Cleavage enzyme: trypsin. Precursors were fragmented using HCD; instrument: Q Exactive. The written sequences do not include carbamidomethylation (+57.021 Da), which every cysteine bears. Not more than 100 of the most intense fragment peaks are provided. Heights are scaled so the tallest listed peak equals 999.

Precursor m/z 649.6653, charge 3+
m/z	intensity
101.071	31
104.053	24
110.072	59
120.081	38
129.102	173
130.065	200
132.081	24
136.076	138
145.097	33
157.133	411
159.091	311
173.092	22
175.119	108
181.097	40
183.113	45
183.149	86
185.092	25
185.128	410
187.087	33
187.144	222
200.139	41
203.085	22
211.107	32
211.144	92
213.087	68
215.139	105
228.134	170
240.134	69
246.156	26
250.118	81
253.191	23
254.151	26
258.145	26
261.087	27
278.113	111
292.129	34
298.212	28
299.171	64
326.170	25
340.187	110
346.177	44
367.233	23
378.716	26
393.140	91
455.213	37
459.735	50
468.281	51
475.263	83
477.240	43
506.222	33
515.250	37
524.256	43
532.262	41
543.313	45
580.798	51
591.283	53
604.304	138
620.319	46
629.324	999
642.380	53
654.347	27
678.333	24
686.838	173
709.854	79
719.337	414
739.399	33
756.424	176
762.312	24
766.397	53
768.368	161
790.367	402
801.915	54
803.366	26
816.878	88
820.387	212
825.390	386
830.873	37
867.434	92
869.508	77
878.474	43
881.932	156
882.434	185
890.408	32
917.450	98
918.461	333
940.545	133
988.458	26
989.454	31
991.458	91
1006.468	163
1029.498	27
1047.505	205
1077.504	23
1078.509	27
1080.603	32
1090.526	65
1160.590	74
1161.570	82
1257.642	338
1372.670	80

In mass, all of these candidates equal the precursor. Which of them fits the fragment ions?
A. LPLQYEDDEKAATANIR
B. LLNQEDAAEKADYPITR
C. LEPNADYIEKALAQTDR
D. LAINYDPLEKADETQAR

Answer: D
A count of matched b and y ions gives 3 for A, 2 for B, 5 for C and 22 for D.

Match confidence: 99%
Peak assignments: 175.119 [y1+] | 246.156 [y2+] | 475.263 [y4+] | 604.304 [y5+] | 719.337 [y6+] | 790.367 [y7+] | 918.461 [y8+] | 459.735 [y8++] | 1047.505 [y9+] | 524.256 [y9++] | 1160.590 [y10+] | 580.798 [y10++] | 1257.642 [y11+] | 629.324 [y11++] | 1372.670 [y12+] | 686.838 [y12++] | 768.368 [y13++] | 825.390 [y14++] | 881.932 [y15++] | 917.450 [y16++] | 185.128 [b2+] | 298.212 [b3+] | 1029.498 [y9-H2O+] | 515.250 [y9-H2O++] | 620.319 [y11-H2O++] | 816.878 [y14-NH3++] | 157.133 [a2+] | 183.149 [internal PL-CO] | 185.092 [internal DP-CO] | 200.139 [internal KA] | 211.144 [internal PL] | 213.087 [internal DP] | 228.134 [internal IN] | 240.134 [internal EK-H2O] | 250.118 [internal NY-CO] | 258.145 [internal EK] | 278.113 [internal NY] | 299.171 [internal AIN] | 326.170 [internal DPL] | 340.187 [internal PLE] | 393.140 [internal NYD] | 455.213 [internal DPLE] | 468.281 [internal PLEK] | 506.222 [internal INYD] | 654.347 [internal PLEKAD] | 101.071 [immonium Q] | 136.076 [immonium Y] | 882.434 [y15++ iso1]